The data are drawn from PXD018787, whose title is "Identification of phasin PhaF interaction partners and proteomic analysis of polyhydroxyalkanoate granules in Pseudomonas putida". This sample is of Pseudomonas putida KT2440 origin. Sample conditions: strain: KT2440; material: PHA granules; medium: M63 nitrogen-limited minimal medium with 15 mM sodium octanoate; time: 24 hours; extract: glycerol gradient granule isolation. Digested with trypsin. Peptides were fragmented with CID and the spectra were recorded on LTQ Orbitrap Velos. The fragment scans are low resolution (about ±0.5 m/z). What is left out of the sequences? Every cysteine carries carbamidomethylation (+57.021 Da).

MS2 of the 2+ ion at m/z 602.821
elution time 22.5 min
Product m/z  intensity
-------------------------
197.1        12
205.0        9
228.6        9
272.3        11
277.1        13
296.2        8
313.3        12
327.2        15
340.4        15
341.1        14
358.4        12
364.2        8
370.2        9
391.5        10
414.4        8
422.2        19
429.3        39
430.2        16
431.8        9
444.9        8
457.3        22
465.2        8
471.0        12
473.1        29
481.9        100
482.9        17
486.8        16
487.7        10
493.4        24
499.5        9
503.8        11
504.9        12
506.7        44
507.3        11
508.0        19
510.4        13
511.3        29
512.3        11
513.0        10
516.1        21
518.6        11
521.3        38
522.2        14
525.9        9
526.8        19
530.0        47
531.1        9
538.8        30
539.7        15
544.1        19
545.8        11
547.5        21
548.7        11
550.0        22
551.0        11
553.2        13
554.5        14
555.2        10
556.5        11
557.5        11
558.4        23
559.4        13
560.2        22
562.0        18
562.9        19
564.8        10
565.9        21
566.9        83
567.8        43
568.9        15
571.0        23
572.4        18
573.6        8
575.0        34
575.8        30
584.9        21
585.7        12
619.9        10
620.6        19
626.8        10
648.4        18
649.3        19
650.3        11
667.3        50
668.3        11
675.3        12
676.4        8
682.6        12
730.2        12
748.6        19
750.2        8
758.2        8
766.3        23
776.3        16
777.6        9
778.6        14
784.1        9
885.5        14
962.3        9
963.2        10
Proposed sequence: GANPVVHTPQGK, probability 0.99
Formula: C52H85N17O16 | Theoretical neutral mass: 1203.6360 Da | Share of listed intensity explained: 18% | Source protein: Gamma-glutamylputrescine oxidase (puuB, Q88K44) | Order taken from the database: G1-A2, P4-V5, P9-K12
Identified fragments:
429.3 y4
667.3 y6 +HT
766.3 y7 +V
481.9 y9^2 +PV
538.8 y10^2 +N
675.3 b7
776.3 b8 +T
422.2 b5-NH3
430.2 y4 M+1
668.3 y6 M+1